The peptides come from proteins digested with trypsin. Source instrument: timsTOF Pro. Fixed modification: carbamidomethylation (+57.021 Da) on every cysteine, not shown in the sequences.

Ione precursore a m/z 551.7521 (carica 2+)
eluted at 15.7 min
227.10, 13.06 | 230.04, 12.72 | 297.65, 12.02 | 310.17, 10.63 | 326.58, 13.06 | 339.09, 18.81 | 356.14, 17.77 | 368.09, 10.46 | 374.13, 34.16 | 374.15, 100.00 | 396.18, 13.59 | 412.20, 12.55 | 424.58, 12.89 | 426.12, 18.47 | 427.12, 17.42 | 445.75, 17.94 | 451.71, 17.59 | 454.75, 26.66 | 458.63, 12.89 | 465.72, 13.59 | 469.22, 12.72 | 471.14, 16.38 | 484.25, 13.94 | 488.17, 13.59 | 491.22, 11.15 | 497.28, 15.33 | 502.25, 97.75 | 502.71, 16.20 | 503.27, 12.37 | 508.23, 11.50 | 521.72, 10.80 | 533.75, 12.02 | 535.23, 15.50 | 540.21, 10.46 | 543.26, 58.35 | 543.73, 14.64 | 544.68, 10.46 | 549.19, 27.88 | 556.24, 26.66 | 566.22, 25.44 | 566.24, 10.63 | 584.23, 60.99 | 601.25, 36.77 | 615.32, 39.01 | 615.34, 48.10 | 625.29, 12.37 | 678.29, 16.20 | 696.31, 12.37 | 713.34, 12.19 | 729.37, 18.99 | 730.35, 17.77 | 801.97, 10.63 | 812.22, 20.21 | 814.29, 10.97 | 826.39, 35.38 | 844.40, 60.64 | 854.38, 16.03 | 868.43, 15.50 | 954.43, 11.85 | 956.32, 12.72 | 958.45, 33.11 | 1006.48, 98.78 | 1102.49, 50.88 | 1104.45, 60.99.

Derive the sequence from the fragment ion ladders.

In neutral form, the 2+ precursor at m/z 551.7521 has a mass of 1101.490 Da.

y ladder from the C-terminus, baseline water + proton = 19.018:
y? 374.15: +355.13 = a gap, not read here
y? 502.25: +128.10 = K
y? 615.34: +113.09 = L/I
y? 729.37: +114.03 = N
y? 844.40: +115.03 = D
y? 958.45: +114.05 = N
Last y ion to MH+: 144.05 = maybe G + S; order not shown

b series, read from the N-terminus, beginning at a proton (1.007):
b? 374.13: +373.12 = a gap, not read here
b? 488.17: +114.04 = N
b? 601.25: +113.08 = L/I
b? 826.39: +225.14 = maybe K + P; order not shown
Final b -> MH+ less water: 258.10 = a gap consistent with E + E

Across the two ladders, b 826.39 to the complement of y 374.15: 97.04 = P

Reading, N- to C-terminus: [gap 144.05]NDNLKP[gap 258.10] (unresolved stretches are given as masses). Each L may be isoleucine.

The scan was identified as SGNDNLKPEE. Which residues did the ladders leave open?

- SG: calculated 144.053, observed 144.05
- EE: calculated 258.085, observed 258.10
The peptide's calculated mass is 1101.494 Da.

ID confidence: 0.99
What each peak is: [(356.14, "y3-H2O"), (374.13, "b4"), (374.15, "y3"), (469.22, "b9-H2O++"), (471.14, "b5-NH3"), (484.25, "y4-H2O"), (488.17, "b5"), (502.25, "y4"), (508.23, "y9++"), (584.23, "b6-NH3"), (601.25, "b6"), (615.34, "y5"), (729.37, "y6"), (826.39, "b8"), (844.40, "y7"), (958.45, "y8"), (1102.49, "precursor")]